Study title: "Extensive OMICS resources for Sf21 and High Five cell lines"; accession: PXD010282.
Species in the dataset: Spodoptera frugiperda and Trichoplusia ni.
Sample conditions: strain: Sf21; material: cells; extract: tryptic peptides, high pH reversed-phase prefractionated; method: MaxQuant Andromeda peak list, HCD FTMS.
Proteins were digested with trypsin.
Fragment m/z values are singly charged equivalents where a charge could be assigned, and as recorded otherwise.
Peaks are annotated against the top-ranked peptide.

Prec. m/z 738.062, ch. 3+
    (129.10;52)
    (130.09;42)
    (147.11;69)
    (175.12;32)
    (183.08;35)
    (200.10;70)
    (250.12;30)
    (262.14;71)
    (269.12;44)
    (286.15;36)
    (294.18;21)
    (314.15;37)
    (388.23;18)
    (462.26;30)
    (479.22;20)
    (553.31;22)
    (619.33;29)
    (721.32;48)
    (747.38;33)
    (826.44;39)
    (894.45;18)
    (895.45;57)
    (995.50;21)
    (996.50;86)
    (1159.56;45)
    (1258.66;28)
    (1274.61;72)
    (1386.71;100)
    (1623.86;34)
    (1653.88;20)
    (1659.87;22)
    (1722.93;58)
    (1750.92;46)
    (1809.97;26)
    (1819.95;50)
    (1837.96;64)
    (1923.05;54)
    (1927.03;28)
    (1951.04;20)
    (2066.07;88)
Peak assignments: y1 +K (147.11), y2 +D (262.14), y4 +SL (462.26), y15 (1659.87), y18 +PGL (1927.03), b2 +ER (286.15), b5 +PGL (553.31), b11 (1258.66), b12 +Q (1386.71), b15++ +PPA (826.44), b16 +V (1750.92), b17 +S (1837.96), b18 +L (1951.04), b19 +D (2066.07), y1-H2O (129.10), y1-NH3 (130.09), b2-NH3 (269.12), b17-H2O (1819.95), a16 (1722.93), a17 (1809.97), a18 (1923.05)
Proposed peptides:
#1 ERPGLPPPREEQPPAVSLDK | 90%
PTMs: none
Calculated monoisotopic mass: 2211.1648 Da
Intensity explained: 58%
Cleavages seen: 9 of 19
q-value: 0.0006
Order taken from the database: E1-R2, P3-L5, P6-E11, P13-A15